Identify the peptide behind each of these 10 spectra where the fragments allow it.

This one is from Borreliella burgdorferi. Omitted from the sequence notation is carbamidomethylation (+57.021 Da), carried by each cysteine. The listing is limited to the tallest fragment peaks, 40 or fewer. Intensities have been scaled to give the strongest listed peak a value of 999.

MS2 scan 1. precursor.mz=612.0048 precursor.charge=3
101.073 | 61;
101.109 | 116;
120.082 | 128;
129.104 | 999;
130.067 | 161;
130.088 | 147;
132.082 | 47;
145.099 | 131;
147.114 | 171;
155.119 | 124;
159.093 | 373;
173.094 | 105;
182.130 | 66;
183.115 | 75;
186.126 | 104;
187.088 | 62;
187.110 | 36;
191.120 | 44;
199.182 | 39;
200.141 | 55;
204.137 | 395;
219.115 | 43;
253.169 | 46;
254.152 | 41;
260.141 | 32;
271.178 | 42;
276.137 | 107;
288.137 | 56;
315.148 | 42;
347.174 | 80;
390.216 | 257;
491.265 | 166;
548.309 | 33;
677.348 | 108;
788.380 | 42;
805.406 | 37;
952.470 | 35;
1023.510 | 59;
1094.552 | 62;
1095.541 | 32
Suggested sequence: no confident match

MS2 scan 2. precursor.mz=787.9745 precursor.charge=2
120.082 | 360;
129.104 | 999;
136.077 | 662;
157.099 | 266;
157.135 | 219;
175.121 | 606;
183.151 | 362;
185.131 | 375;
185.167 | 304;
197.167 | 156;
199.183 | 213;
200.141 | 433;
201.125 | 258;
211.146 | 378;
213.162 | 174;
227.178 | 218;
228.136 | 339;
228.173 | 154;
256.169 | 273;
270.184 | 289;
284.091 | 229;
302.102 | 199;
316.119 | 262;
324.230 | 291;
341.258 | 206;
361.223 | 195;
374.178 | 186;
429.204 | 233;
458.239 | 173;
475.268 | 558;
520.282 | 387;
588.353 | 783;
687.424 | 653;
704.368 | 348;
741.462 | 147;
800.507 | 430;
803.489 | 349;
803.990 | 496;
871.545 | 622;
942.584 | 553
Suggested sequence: unknown

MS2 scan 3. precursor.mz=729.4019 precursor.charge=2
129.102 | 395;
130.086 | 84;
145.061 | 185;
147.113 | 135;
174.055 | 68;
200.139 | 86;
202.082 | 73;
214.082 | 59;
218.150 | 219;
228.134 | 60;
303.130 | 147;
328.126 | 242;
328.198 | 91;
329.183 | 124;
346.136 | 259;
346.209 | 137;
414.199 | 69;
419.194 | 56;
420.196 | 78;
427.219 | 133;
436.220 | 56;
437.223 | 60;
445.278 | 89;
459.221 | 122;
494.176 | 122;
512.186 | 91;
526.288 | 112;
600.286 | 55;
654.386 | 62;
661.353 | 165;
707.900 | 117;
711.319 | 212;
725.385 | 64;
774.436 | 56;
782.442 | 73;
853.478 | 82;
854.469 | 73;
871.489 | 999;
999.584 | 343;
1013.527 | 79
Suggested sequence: (+42.01)-TSN(+0.98)IKPISEVQAK
ID confidence: high, 90%
Runners-up: n/a
Modifications: acetylation on the N-terminus and deamidation on N3
Explained peaks: 129.102 -> y1-H2O | 130.086 -> y1-NH3 | 147.113 -> y1 | 200.139 -> y2-H2O | 218.150 -> y2 | 228.134 -> int VQ | 328.198 -> y3-H2O | 329.183 -> y3-NH3 | 346.209 -> y3 | 427.219 -> int PISE | 445.278 -> y4 | 526.288 -> int PISEV | 661.353 -> y6 | 774.436 -> y7 | 853.478 -> y8-H2O | 854.469 -> y8-NH3 | 871.489 -> y8 | 999.584 -> y9

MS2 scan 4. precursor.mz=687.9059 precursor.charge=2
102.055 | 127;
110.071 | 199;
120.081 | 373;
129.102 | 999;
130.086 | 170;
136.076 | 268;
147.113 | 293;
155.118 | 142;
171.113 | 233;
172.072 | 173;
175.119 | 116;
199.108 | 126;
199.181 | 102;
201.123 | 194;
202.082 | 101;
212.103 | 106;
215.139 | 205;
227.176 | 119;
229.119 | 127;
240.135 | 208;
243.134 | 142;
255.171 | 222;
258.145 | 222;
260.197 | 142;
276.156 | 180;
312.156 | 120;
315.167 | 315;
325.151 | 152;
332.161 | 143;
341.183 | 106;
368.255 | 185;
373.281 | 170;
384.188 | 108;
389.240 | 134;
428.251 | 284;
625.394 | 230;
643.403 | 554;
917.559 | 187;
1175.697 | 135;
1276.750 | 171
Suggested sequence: not identified

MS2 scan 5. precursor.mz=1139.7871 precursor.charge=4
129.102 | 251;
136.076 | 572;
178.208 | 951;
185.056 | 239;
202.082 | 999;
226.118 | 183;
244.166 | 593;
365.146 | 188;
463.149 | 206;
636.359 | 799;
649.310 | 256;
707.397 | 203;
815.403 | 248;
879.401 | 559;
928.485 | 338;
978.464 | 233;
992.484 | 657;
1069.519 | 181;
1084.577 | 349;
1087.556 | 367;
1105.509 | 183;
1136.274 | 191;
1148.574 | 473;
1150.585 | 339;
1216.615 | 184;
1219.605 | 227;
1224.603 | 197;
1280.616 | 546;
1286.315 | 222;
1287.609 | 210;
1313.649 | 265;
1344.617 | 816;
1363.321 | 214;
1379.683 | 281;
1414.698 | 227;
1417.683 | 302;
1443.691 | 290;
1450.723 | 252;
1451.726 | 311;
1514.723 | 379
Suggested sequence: unknown

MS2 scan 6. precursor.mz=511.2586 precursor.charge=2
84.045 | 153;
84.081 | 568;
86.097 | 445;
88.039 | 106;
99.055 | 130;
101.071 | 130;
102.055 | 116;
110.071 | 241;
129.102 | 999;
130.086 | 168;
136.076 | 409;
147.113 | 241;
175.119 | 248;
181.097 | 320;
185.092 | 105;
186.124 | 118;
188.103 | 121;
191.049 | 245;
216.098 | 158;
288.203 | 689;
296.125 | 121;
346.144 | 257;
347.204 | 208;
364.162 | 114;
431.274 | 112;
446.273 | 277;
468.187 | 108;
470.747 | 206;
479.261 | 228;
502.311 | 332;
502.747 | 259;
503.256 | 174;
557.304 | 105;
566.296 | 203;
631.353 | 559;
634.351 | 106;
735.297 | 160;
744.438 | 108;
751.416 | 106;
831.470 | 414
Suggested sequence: (+42.01)-M(+15.99)SIEAQRK isolated at M+1
ID confidence: high, 90%
Runners-up: n/a
Modifications: acetylation on the N-terminus and oxidation on M1
Explained peaks: 84.045 -> immonium E-H2O | 84.081 -> immonium K-NH3 | 86.097 -> immonium L/I | 101.071 -> immonium Q | 102.055 -> immonium E | 129.102 -> y1-H2O | 130.086 -> y1-NH3 | 147.113 -> y1 | 431.274 -> y3 | 502.311 -> y4 | 631.353 -> y5 | 744.438 -> y6 | 831.470 -> y7

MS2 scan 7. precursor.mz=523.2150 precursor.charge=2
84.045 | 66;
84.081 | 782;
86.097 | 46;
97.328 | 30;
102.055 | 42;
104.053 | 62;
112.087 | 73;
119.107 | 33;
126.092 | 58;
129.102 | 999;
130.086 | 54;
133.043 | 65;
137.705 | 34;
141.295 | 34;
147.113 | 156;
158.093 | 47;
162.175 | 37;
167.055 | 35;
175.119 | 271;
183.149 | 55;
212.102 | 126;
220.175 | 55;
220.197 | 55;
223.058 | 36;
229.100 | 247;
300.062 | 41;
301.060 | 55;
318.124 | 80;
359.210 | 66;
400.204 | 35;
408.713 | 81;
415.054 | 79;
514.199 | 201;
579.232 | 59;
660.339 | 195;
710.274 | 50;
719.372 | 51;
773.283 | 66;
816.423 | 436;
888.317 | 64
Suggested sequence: RDFCMCR isolated at M+1
ID confidence: very high, 99%
Runners-up: n/a
Modifications: only the fixed ones
Explained peaks: 104.053 -> immonium M | 112.087 -> immonium R-NH3 | 133.043 -> immonium C(cam) | 158.093 -> y1-NH3 | 175.119 -> y1 | 318.124 -> y2-NH3 | 514.199 -> precursor-NH3++ | 579.232 -> b4 | 710.274 -> b5 | 773.283 -> y5 | 888.317 -> y6

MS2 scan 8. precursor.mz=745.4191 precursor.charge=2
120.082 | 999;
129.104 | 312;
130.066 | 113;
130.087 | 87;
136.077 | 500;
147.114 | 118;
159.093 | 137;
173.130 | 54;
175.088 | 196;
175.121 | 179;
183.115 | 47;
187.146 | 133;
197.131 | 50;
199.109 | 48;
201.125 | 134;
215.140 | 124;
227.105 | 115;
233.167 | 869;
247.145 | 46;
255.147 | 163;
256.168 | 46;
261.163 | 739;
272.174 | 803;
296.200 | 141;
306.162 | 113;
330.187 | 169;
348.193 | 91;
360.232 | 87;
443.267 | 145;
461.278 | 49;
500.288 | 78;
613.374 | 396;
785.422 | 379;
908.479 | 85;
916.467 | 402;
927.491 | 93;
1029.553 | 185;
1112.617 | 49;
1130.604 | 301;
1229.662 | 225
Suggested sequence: no reliable match

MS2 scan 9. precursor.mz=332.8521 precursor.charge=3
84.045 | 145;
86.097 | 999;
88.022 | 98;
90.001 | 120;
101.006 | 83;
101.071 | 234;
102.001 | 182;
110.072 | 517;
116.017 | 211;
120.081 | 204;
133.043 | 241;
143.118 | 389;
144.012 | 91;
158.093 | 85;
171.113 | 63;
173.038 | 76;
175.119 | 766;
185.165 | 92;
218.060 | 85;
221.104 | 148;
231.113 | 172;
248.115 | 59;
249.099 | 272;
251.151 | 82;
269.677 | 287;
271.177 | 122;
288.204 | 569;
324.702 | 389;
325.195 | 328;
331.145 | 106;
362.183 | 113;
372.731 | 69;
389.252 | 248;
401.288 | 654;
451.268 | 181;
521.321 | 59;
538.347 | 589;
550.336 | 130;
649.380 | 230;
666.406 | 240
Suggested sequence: (+42.01)-N(+0.98)TISHLLR
ID confidence: high, 85%
Runners-up: n/a
Modifications: acetylation on the N-terminus and deamidation on N1
Explained peaks: 86.097 -> immonium L/I | 110.072 -> immonium H | 158.093 -> y1-NH3 | 175.119 -> y1 | 251.151 -> int HL | 269.677 -> y4++ | 271.177 -> y2-NH3 | 288.204 -> y2 | 401.288 -> y3 | 451.268 -> int ISHL | 521.321 -> y4-NH3 | 538.347 -> y4

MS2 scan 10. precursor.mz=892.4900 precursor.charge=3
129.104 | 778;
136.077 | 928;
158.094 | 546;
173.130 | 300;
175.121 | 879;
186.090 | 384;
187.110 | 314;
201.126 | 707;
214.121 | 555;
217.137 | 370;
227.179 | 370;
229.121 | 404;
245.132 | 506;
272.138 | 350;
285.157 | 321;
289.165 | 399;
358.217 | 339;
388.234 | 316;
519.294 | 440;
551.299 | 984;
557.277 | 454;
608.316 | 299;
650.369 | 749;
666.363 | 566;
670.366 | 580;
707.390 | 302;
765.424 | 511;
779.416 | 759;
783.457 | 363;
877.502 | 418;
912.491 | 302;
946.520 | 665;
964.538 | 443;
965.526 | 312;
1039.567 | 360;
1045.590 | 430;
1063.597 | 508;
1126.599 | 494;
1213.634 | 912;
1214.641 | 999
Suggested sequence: unknown